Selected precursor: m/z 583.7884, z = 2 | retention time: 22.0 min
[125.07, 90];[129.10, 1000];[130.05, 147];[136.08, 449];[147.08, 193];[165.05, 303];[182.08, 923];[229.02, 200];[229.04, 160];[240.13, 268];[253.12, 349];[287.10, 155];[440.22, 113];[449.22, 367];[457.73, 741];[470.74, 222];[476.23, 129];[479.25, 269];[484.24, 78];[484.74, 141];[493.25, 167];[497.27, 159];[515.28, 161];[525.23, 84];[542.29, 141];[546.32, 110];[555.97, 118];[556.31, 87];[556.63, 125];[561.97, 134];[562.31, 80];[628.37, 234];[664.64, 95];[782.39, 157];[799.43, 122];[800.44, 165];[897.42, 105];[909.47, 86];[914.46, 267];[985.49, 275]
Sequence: KEKELGNDAY
Confidence: near certain
Molecular formula: C50H79N13O19; Error: +0.6 ppm; Share of listed intensity explained: 56%; Precursor neutral mass: 1165.562 Da; Residues the ladder does not order: K1-E4, G6-N7
Peaks accounted for: 136.08 (imm. Y) | 182.08 (y1+) | 240.13 (b2-H2O+) | 253.12 (y2+) | 287.10 (int GND) | 449.22 (b8-NH3++) | 457.73 (b8++) | 484.24 (b9-H2O++) | 484.74 (b9-NH3++) | 493.25 (b9++) | 497.27 (b4-H2O+) | 515.28 (b4+) | 628.37 (b5+) | 782.39 (b7-NH3+) | 799.43 (b7+) | 897.42 (b8-NH3+) | 914.46 (b8+) | 985.49 (b9+)

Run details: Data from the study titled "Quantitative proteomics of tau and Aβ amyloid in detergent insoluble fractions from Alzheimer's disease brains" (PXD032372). Taxonomy: Homo sapiens. Sample conditions: material: frontal cortex; clinical group: Alzheimer's disease. Proteins were proteolysed with Lys-N. Acquisition details: instrument Orbitrap Eclipse, fragmentation HCD.